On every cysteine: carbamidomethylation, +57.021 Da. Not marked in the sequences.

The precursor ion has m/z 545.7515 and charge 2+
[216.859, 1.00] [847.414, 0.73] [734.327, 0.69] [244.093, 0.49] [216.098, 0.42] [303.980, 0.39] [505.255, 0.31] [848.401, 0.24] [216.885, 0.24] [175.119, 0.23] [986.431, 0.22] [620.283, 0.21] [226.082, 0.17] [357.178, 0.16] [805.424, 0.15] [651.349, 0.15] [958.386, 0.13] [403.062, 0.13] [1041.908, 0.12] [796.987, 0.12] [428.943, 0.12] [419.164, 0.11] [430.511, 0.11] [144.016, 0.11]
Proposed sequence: NELNDMQAR - 99%
Modifications: none
Formula: C42H71N15O17S
Explained intensity: 50%
Cleavages seen: 5 of 8
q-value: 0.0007
Protein: Synaptosomal-associated protein 25-B (snap25b, Q6PC54)
Stretches of unproven order: N1-E2, M6-A8
Assignments: 175.119: y1 | 216.098: a2 | 226.082: b2-H2O | 244.093: b2 | 357.178: b3 | 505.255: y4 | 620.283: y5 | 734.327: y6 | 847.414: y7

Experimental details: Sample origin: Danio rerio. Sample details: material: photoreceptor outer segments (retina); genotype: wild type sibling; time: adult, 5 months; extract: sucrose gradient enriched outer segments. The proteins had been digested by trypsin. Measured on Q Exactive HF (HCD).